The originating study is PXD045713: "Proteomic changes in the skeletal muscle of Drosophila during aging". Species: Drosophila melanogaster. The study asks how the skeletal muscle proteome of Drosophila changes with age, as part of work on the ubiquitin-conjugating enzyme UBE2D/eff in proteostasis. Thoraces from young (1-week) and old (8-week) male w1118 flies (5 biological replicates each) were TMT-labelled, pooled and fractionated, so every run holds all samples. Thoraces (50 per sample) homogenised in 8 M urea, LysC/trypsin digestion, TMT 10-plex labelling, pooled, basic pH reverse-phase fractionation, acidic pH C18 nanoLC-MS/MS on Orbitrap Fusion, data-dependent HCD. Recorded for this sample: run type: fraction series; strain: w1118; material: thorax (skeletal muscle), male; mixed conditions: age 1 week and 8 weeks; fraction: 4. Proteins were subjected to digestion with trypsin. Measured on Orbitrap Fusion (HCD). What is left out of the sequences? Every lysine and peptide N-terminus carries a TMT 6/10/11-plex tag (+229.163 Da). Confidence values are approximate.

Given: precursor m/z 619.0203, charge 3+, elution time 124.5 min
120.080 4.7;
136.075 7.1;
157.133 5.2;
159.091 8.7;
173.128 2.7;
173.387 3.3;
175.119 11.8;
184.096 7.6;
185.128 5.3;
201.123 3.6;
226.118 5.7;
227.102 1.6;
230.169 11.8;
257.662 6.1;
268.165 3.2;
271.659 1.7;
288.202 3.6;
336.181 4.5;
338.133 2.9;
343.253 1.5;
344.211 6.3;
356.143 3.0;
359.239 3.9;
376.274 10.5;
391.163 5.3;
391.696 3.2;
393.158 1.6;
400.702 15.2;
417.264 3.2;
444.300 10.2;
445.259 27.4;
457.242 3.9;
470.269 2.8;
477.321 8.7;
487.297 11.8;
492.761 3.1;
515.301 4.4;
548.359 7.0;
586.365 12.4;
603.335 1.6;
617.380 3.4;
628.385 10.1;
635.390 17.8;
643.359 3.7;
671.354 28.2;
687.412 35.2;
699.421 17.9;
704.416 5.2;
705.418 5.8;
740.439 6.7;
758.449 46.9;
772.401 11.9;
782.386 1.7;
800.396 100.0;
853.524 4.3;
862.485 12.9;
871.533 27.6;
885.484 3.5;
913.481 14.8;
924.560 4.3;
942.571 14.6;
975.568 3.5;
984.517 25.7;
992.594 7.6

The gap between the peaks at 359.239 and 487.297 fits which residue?
The gap equals 128.058 and corresponds to glutamine (Q), which has a residue mass of 128.059.

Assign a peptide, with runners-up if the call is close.
NTPEEIALATVQALR (0.99)

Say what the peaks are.
ion	m/z
y1	175.119
y2	288.202
y3	359.239
y4	487.297
y5	586.365
y6	687.412
y7	758.449
y8	871.533
y9	942.571
b1	344.211
b2	445.259
b4	671.354
b5	800.396
b6	913.481
b7	984.517
y4-NH3	470.269
y7-H2O	740.439
y8-H2O	853.524
y9-H2O	924.560
b5-H2O	782.386
a2	417.264
a4	643.359
a5	772.401
a6	885.484
int. IA-CO	157.133
int. TV-CO	173.128
int. IA	185.128
int. TV	201.123
int. PE	227.102
int. PEE-H2O	338.133
int. PEE	356.143
tag ion	230.169

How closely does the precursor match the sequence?
The theoretical value, m/z 619.0211, yields a relative error of -1.2 ppm.

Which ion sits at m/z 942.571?
The m/z 942.571 peak is y9, meaning the last 9 residues (ALATVQALR), charge 1+.

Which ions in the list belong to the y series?
y1, y2, y3, y4, y5, y6, y7, y8 and y9.